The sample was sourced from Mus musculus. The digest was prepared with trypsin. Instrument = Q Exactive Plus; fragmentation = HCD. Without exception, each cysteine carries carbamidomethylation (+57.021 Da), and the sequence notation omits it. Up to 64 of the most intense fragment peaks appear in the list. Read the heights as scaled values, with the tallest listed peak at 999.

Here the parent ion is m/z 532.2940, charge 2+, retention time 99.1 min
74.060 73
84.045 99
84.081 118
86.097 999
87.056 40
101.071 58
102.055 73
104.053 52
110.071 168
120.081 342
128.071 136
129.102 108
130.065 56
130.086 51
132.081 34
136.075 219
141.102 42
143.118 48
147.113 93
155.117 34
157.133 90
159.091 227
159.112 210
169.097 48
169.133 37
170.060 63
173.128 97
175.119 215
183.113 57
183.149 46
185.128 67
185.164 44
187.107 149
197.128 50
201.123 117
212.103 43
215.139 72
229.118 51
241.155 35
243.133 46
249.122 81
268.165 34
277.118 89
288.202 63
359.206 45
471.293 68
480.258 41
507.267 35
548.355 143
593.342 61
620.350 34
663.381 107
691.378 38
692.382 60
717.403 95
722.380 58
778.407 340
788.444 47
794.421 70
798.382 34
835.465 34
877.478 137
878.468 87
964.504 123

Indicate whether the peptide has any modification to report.
Yes. To report: deamidation on N4.

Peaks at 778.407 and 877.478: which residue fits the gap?
A gap of 99.071 fits valine (V), residue mass 99.068.

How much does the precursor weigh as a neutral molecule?
M = (m/z − 1.00728) × 2 = 1062.573 Da.

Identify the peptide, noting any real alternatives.
VSVN(deam)DFIIR, secure

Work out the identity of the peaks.
y1 = 175.119, y2 = 288.202, y4 = 548.355, y5 = 663.381, y6 = 778.407, y7 = 877.478, y8 = 964.504, b2 = 187.107, b2-18 = 169.097, b3-18 = 268.165, a2 = 159.112, imm L/I = 86.097, imm F = 120.081

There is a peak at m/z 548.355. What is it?
Peak m/z 548.355 -> y4: the last 4 residues (FIIR), charge 1+.

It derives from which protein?
Pyruvate dehydrogenase protein X component, mitochondrial (Pdhx, Q8BKZ9), residues 326 to 334.

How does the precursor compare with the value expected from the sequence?
Error +2.3 ppm vs. calculated m/z 532.2928.